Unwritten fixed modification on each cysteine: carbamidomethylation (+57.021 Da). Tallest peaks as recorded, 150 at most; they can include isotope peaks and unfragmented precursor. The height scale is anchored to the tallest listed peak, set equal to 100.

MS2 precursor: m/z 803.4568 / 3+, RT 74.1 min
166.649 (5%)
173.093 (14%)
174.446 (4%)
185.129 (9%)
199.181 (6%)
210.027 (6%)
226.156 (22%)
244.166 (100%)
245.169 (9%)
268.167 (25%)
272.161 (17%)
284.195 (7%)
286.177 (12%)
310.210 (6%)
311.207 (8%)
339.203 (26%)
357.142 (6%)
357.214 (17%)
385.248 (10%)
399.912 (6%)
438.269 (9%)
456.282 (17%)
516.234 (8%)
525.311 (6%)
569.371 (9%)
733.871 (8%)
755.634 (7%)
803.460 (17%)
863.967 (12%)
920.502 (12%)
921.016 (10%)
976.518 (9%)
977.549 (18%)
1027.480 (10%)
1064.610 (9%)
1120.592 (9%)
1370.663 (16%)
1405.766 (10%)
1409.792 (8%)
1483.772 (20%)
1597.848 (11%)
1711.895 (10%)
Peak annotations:
  244.166 y_2+
  1064.610 y_9+
  863.967 y_15++
  920.502 y_16++
  185.129 b_2+
  286.177 b_3+
  357.214 b_4+
  456.282 b_5+
  569.371 b_6+
  226.156 y_2-H2O+
  268.167 b_3-H2O+
  339.203 b_4-H2O+
  438.269 b_5-H2O+
  803.460 parent+++
  173.093 internal TA
  272.161 internal TAV
  284.195 internal AVI
  385.248 internal LTAV
  245.169 y_2+ isotope
Best hit: ALTAVILSYANNINHITELIPK
Probability: 0.90
Not ruled out: none in contention
Mods: none
Molecular formula: C110H182N28O32
Intensity explained: 63%
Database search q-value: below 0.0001
Species: Gibberella zeae
Neutral mass: 2407.349 Da
Order taken from the database: A1-L2, S8-I13, N14-I20, P21-K22

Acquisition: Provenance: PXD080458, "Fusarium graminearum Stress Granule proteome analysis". Organism: Fusarium graminearum. Conditions of this sample: extract: stress granule-enriched fraction. enzyme=trypsin. Which instrument? Q Exactive.